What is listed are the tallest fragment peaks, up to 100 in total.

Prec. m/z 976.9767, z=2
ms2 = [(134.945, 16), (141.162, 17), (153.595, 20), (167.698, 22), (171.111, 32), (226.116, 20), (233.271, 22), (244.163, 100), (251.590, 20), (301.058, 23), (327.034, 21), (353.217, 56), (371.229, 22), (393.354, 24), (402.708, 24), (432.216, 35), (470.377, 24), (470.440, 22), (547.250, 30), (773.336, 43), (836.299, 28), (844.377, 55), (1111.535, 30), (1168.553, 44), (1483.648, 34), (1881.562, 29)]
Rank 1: AVVTVADEGPGIAPEDQER
Certainty: 0.99
Modifications: none
Calculated monoisotopic mass: 1951.9487 Da
Error: -5.0 ppm
Share of listed intensity explained: 47%
Bonds covered: 9 of 18
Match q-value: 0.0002
Protein: histidine kinase (NITMOv2_1112, A0A0K2G9B4)
Position in protein: 702-720
Taxon: Nitrospira moscoviensis
Neutral mass: 1951.939 Da
Order taken from the database: A1-V2, V3-T4, A6-E8, P10-I12, P14-E15, Q17-R19
Fragment assignments:
b2: 171.11
b4-H2O: 353.22
b4: 371.23
y3: 432.22
y4: 547.25
y6: 773.34
y7: 844.38
y10: 1111.54
y11: 1168.55
y14: 1483.65

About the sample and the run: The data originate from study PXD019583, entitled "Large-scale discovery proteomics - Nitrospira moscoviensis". Sample species: Nitrospira moscoviensis. Recorded for this sample: run type: fraction series; strain: M-1; genome: NZ_CP011801.1; material: cells; medium: NOB mineral salts medium with nitrite; setting: membrane bioreactor, steady state; extract: soluble protein fraction, high pH reversed-phase fractionated; fraction: high pH fraction 2. Digestion of the proteins employed trypsin. For these measurements the instrument was Q Exactive.